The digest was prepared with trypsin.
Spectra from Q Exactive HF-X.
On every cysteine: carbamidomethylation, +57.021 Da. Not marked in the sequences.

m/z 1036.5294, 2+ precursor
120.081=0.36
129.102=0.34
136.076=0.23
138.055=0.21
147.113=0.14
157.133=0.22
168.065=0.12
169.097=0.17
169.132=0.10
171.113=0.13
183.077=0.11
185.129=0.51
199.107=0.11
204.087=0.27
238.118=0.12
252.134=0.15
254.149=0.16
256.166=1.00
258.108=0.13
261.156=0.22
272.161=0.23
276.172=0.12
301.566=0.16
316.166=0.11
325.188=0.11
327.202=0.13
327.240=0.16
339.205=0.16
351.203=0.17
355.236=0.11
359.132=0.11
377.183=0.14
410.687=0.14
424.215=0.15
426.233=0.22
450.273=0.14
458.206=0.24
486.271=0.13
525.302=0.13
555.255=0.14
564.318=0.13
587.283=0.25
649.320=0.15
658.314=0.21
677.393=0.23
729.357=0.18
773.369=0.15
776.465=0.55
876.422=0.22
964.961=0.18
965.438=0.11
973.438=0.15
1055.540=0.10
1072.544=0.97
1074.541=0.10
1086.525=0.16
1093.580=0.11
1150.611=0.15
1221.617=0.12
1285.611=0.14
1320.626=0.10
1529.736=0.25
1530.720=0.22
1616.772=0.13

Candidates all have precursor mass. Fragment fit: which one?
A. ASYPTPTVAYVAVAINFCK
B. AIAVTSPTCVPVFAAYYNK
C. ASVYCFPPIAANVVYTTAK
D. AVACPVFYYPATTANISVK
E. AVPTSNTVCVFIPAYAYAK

B
How many b and y ions does each candidate match? 2 for A, 13 for B, 1 for C, 2 for D and 2 for E.

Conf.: 99%
Assignments: 147.11 is y1 | 261.16 is y2 | 424.22 is y3 | 587.28 is y4 | 658.31 is y5 | 729.36 is y6 | 876.42 is y7 | 1072.54 is y9 | 1529.74 is y13 | 1616.77 is y14 | 185.13 is b2 | 256.17 is b3 | 355.24 is b4 | 129.10 is y1-H2O | 525.30 is b6-H2O | 157.13 is a2 | 327.24 is a4 | 171.11 is internal AV | 199.11 is internal PT | 254.15 is internal AVT-H2O | 272.16 is internal AVT | 458.21 is internal PTCV | 486.27 is internal PVFAA | 555.26 is internal PTCVP | 120.08 is Imm-F | 136.08 is Imm-Y